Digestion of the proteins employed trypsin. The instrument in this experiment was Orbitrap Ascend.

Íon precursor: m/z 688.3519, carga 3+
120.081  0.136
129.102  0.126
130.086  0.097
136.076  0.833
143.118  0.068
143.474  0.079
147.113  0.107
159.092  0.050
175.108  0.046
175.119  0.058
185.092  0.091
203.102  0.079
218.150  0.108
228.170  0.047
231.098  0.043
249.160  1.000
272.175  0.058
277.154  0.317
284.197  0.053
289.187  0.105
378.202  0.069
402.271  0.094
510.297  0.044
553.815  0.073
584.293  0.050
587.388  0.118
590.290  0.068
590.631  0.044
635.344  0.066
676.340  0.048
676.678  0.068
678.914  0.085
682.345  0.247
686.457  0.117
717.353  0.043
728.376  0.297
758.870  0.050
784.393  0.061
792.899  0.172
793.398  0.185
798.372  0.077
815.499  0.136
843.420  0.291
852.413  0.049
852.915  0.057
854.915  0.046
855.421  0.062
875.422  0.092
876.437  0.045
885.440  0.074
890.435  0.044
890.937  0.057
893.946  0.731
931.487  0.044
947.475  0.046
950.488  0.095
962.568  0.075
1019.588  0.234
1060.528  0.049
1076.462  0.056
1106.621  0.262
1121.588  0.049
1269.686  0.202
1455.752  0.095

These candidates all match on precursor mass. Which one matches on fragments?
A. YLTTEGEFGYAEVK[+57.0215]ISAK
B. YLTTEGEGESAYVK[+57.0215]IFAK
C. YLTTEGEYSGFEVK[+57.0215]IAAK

C, peptide YLTTEGEYSGFEVK[+57.0215]IAAK. Matched b and y ions by option: 12 for A, 12 for B and 22 for C.

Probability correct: 0.90
Peaks accounted for: imm F at 120.081 | y1-H2O at 129.102 | y1-NH3 at 130.086 | imm Y at 136.076 | y1 at 147.113 | int. TT-CO at 175.108 | int. TT-H2O at 185.092 | int. TT at 203.102 | y2 at 218.150 | int. TE at 231.098 | a2 at 249.160 | b2 at 277.154 | y3 at 289.187 | b3 at 378.202 | y4 at 402.271 | y9 2+ at 510.297 | y10 2+ at 553.815 | y5 at 587.388 | y11 2+ at 635.344 | prec-H2O 3+ at 682.345 | y6 at 686.457 | y13 2+ at 728.376 | y14-NH3 2+ at 784.393 | y14 2+ at 792.899 | y14 2+ M+1 at 793.398 | y7 at 815.499 | y15 2+ at 843.420 | y16-NH3 2+ at 885.440 | y16 2+ at 893.946 | y17 2+ at 950.488 | y8 at 962.568 | y9 at 1019.588 | y10 at 1106.621 | y11 at 1269.686 | y13 at 1455.752